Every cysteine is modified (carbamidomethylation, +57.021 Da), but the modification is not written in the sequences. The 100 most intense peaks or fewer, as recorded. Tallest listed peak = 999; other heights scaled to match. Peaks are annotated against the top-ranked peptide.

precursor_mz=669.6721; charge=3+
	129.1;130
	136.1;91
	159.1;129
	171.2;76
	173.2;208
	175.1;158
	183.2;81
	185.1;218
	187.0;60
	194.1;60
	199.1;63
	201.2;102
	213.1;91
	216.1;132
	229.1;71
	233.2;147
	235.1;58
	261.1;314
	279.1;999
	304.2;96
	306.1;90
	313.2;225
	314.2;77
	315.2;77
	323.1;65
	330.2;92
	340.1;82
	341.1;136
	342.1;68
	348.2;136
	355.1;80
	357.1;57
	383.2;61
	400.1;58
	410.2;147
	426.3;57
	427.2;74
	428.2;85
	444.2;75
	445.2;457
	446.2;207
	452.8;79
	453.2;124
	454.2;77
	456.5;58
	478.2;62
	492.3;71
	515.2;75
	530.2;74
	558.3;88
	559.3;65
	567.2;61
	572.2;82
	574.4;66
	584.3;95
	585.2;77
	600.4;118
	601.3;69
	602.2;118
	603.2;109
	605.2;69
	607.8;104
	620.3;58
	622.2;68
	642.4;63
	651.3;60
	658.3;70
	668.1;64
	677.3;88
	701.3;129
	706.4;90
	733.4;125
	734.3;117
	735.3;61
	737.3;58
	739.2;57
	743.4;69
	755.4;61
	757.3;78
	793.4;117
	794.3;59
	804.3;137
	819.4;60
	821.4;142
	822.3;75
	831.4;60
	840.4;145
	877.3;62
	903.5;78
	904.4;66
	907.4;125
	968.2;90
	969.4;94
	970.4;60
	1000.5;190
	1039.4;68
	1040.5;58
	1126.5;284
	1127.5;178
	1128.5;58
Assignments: 261.1: y(2), 348.2: y(3), 445.2: y(4), 558.3: y(5), 323.1: y(6)++, 907.4: y(8), 201.2: b(2), 330.2: b(3), 515.2: b(5), 602.2: b(6), 701.3: b(7), 428.2: y(4)-NH3, 383.2: b(4)-H2O, 584.3: b(6)-H2O, 755.4: b(8)-NH3, 821.4: b(16)-H2O++, 173.2: a(2)
Candidate: TVEANSVASQLDFSLPSKN 99%
Explained intensity: 21% | Bond coverage: 11 of 18 | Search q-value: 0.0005

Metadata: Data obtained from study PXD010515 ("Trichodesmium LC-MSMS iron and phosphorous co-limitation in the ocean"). Sample species: Trichodesmium erythraeum IMS101. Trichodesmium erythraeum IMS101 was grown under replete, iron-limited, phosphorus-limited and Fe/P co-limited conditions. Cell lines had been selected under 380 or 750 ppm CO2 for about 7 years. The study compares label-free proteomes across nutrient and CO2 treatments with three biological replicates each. Experimental condition: strain: IMS101. Protein cleavage by trypsin. Recorded on Orbitrap Fusion. Fragment tolerance: 0.5 m/z.